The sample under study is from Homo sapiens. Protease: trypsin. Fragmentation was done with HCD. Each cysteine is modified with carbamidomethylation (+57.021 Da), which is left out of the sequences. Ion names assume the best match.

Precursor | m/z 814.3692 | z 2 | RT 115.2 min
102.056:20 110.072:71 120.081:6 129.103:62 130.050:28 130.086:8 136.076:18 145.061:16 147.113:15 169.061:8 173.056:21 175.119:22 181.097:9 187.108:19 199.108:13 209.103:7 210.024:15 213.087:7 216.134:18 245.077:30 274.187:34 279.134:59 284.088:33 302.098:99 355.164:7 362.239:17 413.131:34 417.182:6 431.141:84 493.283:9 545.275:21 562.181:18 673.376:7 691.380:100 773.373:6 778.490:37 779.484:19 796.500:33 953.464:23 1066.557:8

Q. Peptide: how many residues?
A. Its length is 14 residues.

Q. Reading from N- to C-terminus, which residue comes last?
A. That is lysine (K).

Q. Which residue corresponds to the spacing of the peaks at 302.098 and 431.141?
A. The gap is 129.043, which matches glutamate (E), residue mass 129.043.

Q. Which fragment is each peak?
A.
m/z 147.113: y1
m/z 362.239: y3
m/z 493.283: y4
m/z 691.380: y6
m/z 1066.557: y9
m/z 130.050: b1
m/z 302.098: b3
m/z 431.141: b4
m/z 562.181: b5
m/z 129.103: y1-H2O
m/z 130.086: y1-NH3
m/z 673.376: y6-H2O
m/z 169.061: b2-H2O
m/z 284.088: b3-H2O
m/z 413.131: b4-H2O
m/z 102.056: a1
m/z 145.061: int(GD-CO)
m/z 173.056: int(GD)
m/z 181.097: int(PT-H2O)
m/z 199.108: int(PT)
m/z 213.087: int(DP)
m/z 216.134: int(SK)
m/z 245.077: int(DE)
m/z 417.182: int(PTMS)
m/z 545.275: int(PTMSK)
m/z 120.081: immonium F

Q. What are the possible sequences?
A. [Acetyl]-SGDEMIFDPTMSKK (99%)